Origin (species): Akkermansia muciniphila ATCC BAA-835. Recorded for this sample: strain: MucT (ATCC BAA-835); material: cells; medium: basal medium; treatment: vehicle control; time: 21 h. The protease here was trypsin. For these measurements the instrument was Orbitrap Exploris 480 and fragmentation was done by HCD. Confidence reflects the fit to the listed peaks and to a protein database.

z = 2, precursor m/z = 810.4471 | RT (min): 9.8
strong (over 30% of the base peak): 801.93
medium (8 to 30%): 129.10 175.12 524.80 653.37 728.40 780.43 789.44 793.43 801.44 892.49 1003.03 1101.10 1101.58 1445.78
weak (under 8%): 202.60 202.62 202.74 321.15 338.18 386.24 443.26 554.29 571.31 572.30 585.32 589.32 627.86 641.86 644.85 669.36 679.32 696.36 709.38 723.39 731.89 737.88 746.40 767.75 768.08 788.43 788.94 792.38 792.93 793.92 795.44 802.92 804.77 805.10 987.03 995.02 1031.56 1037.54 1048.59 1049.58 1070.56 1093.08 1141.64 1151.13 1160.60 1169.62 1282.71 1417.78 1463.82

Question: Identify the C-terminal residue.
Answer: R = arginine.

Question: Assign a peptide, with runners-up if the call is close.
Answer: KGEKERPSSAVLYR
Match probability: 99%
Not ruled out: none in contention

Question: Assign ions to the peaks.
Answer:
175.12 → y1+
321.15 → y2-NH3+
338.18 → y2+
443.26 → b4+
524.80 → y9++
554.29 → b5-H2O+
572.30 → b5+
585.32 → b11++
589.32 → y10++
641.86 → b12++
644.85 → y11-NH3++
653.37 → y11++
709.38 → y12-NH3++
723.39 → b13++
728.40 → b6+
737.88 → y13-NH3++
746.40 → y13++
795.44 → y7+
801.44 → p-H2O++
801.93 → p-NH3++
892.49 → y8+
1031.56 → y9-NH3+
1048.59 → y9+
1070.56 → b10+
1141.64 → a11+
1160.60 → y10-NH3+
1169.62 → b11+
1282.71 → b12+
1417.78 → a13+
1445.78 → b13+

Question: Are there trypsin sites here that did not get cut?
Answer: 2 found, after K1 and K4.

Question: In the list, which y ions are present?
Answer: y1, y2, y7, y8, y9, y10, y11 and y13.